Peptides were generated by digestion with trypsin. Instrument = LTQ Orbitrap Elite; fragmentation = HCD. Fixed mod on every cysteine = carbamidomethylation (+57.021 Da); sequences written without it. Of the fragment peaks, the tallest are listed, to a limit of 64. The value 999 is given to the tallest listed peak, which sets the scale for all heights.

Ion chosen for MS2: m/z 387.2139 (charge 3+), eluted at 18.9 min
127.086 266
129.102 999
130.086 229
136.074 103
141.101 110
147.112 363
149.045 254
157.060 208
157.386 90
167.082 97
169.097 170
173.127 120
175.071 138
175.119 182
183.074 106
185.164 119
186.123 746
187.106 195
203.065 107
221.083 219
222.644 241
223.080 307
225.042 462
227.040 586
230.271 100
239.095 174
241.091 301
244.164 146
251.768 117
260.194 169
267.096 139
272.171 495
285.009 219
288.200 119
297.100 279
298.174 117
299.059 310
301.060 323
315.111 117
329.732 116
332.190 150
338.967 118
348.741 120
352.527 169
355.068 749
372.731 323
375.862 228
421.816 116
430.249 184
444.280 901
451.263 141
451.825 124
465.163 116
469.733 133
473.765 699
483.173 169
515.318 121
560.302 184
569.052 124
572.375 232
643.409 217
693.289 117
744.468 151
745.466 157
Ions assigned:
147.112 y1 +K
260.194 y2 +L
444.280 y4 +PS
222.644 y4²⁺
572.375 y5 +K
643.409 y6 +A
744.468 y7 +T
372.731 y7²⁺
430.249 y8²⁺ +D
473.765 y9²⁺ +S
129.102 y1-H2O
130.086 y1-NH3
186.123 a2
298.174 internal PSL
Top candidate: NVSDTAKPSLK
P(correct): 99%
Theoretical neutral mass: 1158.6245 Da
Measured neutral mass: 1158.620 Da
Stretches of unproven order: N1-V2, P8-S9